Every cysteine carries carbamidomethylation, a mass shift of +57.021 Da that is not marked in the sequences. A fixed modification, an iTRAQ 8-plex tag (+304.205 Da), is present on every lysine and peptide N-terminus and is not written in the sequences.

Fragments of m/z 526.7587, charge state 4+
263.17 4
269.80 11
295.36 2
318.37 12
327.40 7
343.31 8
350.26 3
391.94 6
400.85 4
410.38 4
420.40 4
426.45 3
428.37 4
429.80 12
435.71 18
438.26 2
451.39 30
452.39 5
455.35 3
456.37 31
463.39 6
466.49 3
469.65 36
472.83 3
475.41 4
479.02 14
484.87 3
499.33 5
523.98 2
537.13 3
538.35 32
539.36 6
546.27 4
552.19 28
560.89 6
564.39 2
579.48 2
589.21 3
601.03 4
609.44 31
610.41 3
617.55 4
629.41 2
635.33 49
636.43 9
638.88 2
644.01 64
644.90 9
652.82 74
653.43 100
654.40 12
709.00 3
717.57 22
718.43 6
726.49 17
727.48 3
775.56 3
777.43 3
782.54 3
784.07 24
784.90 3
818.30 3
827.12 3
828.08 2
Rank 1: GDHVW(+31.99)DGNSFDSK (confidence 80%)
Measured neutral mass: 2103.006 Da
Explained peaks: 269.80 (y2++), 451.39 (y1), 452.39 (y1 isotope), 538.35 (y2), 539.36 (y2 isotope), 552.19 (b7++), 609.44 (b8++), 644.01 (b9-H2O++), 652.82 (b9++), 653.43 (y3), 654.40 (y3 isotope), 717.57 (b10-H2O++), 726.49 (b10++), 784.07 (b11++)

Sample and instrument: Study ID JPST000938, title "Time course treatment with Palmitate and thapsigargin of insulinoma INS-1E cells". Sample origin: Rattus rattus. Sample conditions: material: INS-1E insulinoma cells; strain: INS-1E. The protease here was trypsin. The measurements used LTQ Orbitrap Velos as the mass spectrometer and CID for fragmentation. MS2 resolution: low (0.5 m/z tolerance).